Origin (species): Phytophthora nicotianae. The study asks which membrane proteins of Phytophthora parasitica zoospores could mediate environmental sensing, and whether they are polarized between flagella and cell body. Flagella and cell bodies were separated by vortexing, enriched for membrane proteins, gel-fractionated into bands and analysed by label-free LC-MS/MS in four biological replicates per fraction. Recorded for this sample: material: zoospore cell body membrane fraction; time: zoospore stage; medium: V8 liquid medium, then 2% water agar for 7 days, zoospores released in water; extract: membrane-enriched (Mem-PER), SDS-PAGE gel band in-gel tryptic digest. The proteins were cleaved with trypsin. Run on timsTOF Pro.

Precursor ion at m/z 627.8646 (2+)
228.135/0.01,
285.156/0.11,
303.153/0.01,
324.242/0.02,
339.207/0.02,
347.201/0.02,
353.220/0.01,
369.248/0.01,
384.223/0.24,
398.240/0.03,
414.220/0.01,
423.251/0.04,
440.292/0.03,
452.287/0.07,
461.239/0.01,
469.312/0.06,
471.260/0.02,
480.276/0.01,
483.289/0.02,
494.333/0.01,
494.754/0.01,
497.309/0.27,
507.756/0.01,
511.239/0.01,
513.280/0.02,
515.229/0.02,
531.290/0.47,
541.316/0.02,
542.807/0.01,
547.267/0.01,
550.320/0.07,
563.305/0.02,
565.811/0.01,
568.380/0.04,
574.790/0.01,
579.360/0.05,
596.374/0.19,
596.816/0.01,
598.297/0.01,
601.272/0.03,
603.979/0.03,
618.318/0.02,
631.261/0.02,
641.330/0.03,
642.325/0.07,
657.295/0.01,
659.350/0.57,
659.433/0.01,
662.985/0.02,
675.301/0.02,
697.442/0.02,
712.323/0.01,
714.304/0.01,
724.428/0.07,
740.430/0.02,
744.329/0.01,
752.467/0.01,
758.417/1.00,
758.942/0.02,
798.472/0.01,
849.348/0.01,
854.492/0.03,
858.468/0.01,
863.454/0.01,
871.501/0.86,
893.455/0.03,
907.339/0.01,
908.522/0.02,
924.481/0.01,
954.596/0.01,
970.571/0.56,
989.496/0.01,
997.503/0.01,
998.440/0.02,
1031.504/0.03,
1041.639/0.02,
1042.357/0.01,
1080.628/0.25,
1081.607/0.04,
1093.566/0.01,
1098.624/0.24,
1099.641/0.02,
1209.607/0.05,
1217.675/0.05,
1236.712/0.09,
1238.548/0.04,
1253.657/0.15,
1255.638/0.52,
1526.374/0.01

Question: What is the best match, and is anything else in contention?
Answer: {"GVQVLVQPSTAR": "99%"}

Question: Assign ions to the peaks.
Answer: y3 +TAR 347.201 | y5 +PS 531.290 | y6 +Q 659.350 | y7 +V 758.417 | y8 +L 871.501 | y9 +V 970.571 | y10 +Q 1098.624 | b3 +GVQ 285.156 | b4 +V 384.223 | b5 +L 497.309 | b6 +V 596.374 | b9 +QPS 908.522 | y5-H2O 513.280 | y6-NH3 642.325 | y10-H2O 1080.628 | y10-NH3 1081.607 | a5 469.312 | a6 568.380 | int(VQ) 228.135

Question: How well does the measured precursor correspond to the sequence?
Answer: The deviation from the calculated m/z of 627.8619 is +4.4 ppm.

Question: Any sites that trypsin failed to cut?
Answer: No missed sites.

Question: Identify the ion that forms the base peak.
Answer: Ion: y7. m/z: 758.417. Corresponds to the last 7 residues (VQPSTAR), charge 1+.